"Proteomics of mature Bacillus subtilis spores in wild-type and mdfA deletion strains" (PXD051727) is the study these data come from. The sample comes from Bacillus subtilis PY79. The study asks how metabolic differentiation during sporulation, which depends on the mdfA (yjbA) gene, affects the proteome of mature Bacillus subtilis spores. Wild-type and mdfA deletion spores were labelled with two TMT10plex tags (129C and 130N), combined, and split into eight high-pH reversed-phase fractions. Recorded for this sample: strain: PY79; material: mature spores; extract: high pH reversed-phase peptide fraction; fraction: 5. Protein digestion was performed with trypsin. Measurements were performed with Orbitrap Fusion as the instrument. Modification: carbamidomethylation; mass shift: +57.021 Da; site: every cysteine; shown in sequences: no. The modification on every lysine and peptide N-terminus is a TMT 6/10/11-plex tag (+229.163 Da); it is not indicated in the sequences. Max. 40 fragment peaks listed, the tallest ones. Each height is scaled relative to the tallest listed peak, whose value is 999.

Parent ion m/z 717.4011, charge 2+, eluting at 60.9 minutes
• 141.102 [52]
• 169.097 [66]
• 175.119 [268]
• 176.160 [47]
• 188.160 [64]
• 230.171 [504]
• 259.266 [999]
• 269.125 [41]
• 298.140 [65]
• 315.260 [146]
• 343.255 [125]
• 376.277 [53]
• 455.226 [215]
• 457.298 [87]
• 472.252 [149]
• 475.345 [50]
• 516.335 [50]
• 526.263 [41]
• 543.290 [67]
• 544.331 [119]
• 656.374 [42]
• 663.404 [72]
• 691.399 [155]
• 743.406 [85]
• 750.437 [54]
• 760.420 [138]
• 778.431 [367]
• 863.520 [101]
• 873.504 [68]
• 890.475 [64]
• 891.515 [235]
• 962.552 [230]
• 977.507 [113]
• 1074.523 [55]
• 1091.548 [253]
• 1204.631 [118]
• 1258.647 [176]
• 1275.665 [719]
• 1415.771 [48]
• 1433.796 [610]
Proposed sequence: LNSFSLAPAER
Assignment confidence: low
Lower-ranked matches: LNSFSIAPAER, low
Annotation (top candidate):
141.102	internal-AP-CO
169.097	internal-AP
175.119	y1
230.171	intact tag
298.140	internal-PAE
315.260	a1
343.255	b1
455.226	y4-NH3
457.298	b2
472.252	y4
516.335	a3
526.263	y5-NH3
543.290	y5
544.331	b3
656.374	y6
663.404	a4
691.399	b4
743.406	y7
750.437	a5
760.420	b5-H2O
778.431	b5
863.520	a6
873.504	b6-H2O
890.475	y8
891.515	b6
962.552	b7
977.507	y9
1074.523	y10-NH3
1091.548	y10
1433.796	precursor